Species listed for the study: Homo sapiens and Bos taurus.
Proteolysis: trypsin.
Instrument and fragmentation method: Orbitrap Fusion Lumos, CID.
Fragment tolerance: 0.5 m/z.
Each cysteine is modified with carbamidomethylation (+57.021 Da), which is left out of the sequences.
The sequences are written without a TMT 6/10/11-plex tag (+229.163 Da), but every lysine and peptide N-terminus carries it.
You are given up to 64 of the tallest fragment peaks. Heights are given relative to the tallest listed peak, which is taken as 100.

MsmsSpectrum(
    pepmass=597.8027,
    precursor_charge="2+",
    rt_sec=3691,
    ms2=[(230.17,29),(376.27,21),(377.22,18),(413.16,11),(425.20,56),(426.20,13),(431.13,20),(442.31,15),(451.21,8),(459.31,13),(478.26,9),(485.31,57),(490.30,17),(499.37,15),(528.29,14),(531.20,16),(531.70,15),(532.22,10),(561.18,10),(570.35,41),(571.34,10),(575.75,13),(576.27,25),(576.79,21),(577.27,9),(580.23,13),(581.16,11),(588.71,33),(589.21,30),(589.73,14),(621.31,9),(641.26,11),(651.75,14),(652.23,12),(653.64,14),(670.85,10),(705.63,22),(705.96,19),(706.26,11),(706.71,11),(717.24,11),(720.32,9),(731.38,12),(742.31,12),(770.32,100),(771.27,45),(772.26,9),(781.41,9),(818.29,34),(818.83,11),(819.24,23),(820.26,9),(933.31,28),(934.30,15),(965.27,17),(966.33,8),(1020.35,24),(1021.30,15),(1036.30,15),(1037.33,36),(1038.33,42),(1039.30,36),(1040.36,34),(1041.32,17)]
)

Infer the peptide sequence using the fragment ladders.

Precursor at m/z 597.8027 and 2+, hence neutral mass 1193.591 Da.

Reading from the C-terminal end, the y series starts at water plus a proton (19.018):
y? 425.20: +406.18 = a gap that this step does not resolve
y? 717.24: +292.04 = tentatively E + Y, order unknown
y? 818.29: +101.05 = T
Spacing between the final y ion and MH+: 376.31 = F with the terminal +229.16

b-ion series, N-terminus onward, starting at 1.007 (a proton):
b1 377.22: +376.21 = F with the terminal +229.16
b2 478.26: +101.04 = T
b3 641.26: +163.00 = Y
b4 770.32: +129.06 = E
b5 933.31: +162.99 = Y
b6 1020.35: +87.04 = S
(MH+ - H2O) less the final b ion: 156.24 = R

The spectrum matches FTYEYSR, whose calculated mass is 1193.592 Da.

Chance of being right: 0.95
Interpreted peaks:
| m/z | ion |
|---|---|
| 425.20 | y3 |
| 717.24 | y5 |
| 818.29 | y6 |
| 377.22 | b1 |
| 478.26 | b2 |
| 641.26 | b3 |
| 770.32 | b4 |
| 933.31 | b5 |
| 1020.35 | b6 |
| 588.71 | precursor-H2O++ |
| 426.20 | y3 M+1 |
| 771.27 | b4 M+1 |
| 934.30 | b5 M+1 |
| 1021.30 | b6 M+1 |